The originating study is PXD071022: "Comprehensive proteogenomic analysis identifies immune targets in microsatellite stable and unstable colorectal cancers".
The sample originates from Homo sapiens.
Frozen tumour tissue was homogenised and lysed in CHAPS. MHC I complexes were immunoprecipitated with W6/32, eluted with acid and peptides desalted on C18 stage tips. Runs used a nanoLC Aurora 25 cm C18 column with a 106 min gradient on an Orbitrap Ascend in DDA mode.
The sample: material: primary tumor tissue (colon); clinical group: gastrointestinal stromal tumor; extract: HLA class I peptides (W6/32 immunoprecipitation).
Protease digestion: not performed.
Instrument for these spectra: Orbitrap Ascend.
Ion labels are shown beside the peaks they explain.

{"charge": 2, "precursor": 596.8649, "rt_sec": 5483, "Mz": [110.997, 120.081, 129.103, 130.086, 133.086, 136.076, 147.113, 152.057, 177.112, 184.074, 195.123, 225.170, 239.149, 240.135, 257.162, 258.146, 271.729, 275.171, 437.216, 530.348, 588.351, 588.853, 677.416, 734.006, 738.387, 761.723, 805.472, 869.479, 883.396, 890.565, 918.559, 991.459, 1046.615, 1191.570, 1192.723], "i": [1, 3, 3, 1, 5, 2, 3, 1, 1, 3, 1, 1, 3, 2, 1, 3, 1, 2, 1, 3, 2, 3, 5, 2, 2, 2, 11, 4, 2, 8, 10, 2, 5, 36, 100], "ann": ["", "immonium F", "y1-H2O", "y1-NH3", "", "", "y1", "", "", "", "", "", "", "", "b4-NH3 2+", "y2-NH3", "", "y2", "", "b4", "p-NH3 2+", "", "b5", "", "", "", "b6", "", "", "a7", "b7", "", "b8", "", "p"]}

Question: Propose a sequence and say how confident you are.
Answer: RLFLFQIQK (0.99)

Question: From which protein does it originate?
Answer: Zinc finger TRAF-type-containing protein 1 (ZFTRAF1, P0DTL6), residues 396 to 404.

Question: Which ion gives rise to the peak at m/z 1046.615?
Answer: Peak m/z 1046.615 -> b8: the first 8 residues (RLFLFQIQ), charge 1+.

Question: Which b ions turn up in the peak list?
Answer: b4, b5, b6, b7 and b8.